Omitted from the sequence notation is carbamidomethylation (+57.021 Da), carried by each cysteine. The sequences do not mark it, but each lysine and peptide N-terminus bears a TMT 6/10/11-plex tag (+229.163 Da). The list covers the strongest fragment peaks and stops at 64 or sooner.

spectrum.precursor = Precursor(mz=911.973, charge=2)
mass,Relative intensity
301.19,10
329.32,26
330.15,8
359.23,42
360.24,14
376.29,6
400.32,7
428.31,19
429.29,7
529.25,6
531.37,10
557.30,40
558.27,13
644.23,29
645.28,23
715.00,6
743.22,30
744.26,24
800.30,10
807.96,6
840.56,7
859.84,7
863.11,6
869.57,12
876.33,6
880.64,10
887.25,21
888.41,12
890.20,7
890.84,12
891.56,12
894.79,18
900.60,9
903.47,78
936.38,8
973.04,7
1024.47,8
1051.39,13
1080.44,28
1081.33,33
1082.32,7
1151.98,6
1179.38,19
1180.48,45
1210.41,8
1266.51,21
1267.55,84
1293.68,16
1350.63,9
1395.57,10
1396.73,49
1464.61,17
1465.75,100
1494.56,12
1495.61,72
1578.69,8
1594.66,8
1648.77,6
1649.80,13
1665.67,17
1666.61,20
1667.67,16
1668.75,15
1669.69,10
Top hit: VVEGEGSYELGDLAR
ID confidence: 99%
Not ruled out: -
Formula: C76[13C]4H128N19[15N]O28; Share of listed intensity explained: 34%; Protein match: Phospholipid phosphatase-related protein type 3 (Plppr3, Q7TPB0); Residues: 612-626; Organism: Mus musculus
Matched peaks: 301.19 [a1]; 329.32 [b1]; 359.23 [y3]; 360.24 [y3+i]; 400.32 [a2]; 428.31 [b2]; 429.29 [b2+i]; 529.25 [a3]; 531.37 [y5]; 557.30 [b3]; 558.27 [b3+i]; 644.23 [y6]; 743.22 [b5]; 800.30 [b6]; 887.25 [b7]; 888.41 [b7+i]; 936.38 [y8]; 1080.44 [y10]; 1179.38 [b9]; 1266.51 [y12]; 1395.57 [y13]; 1464.61 [b12]; 1494.56 [y14]; 1648.77 [b14]

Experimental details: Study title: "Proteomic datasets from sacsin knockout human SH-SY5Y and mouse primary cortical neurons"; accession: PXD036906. Taxonomy: Mus musculus. The peptides come from proteins digested with trypsin. Fragmentation = CID. Low-resolution MS/MS; allow 0.5 m/z on fragment masses.